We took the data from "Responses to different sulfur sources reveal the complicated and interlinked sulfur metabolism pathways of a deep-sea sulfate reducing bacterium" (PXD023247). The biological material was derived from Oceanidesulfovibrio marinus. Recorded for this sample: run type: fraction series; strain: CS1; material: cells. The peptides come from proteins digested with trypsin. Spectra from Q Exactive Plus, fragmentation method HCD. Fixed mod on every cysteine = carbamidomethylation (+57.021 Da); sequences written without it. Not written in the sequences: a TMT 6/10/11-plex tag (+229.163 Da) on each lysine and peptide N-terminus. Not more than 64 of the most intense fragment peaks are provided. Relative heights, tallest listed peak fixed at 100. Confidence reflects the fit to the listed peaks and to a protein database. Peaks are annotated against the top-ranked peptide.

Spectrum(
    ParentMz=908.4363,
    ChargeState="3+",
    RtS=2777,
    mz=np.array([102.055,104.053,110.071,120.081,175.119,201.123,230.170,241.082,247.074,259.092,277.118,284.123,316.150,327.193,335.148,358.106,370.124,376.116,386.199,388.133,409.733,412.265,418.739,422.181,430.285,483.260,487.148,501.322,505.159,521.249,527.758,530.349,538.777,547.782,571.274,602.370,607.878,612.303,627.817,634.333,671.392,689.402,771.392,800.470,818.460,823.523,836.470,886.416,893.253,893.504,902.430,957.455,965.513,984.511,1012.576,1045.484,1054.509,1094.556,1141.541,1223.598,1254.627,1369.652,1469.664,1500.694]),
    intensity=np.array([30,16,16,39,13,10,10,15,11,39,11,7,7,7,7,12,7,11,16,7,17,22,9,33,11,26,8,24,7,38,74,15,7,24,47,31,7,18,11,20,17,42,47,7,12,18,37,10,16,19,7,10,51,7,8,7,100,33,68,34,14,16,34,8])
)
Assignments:
y1 +R 175.119
y2 +C 335.148
y3 +S 422.181
y4 +V 521.249
y5 +I 634.333
y6 +H 771.392
y6^2 386.199
y7 +D 886.416
y8 +A 957.455
y9 +P 1054.509
y9^2 527.758
y10 +S 1141.541
y10^2 571.274
y11 +I 1254.627
y11^2 627.817
y12 +D 1369.652
y13 +M 1500.694
b2 +SL 430.285
b3 +A 501.322
b4 +T 602.370
b5 +S 689.402
b6 +F 836.470
b7 +E 965.513
b8 +E 1094.556
b9 +E 1223.598
b11 +MD 1469.664
b17^2 1045.484
b5-18 671.392
b6-18 818.460
prec-18^3 902.430
internal IS 201.123
internal EE-18 241.082
internal MD 247.074
internal EE 259.092
internal FE 277.118
internal PAD 284.123
internal DIS 316.150
internal EMD-18 358.106
internal EEE-18 370.124
internal EMD 376.116
internal EEE 388.133
internal EEMD 505.159
E immonium 102.055
M immonium 104.053
H immonium 110.071
F immonium 120.081
whole tag 230.170
Assignment: SLATSFEEEMDISPADHIVSCR
Estimated probability: 99%
Molecular formula: C112[13C]4H184N29[15N]O41S2; Matched intensity: 83%; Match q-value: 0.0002; Neutral mass: 2722.287 Da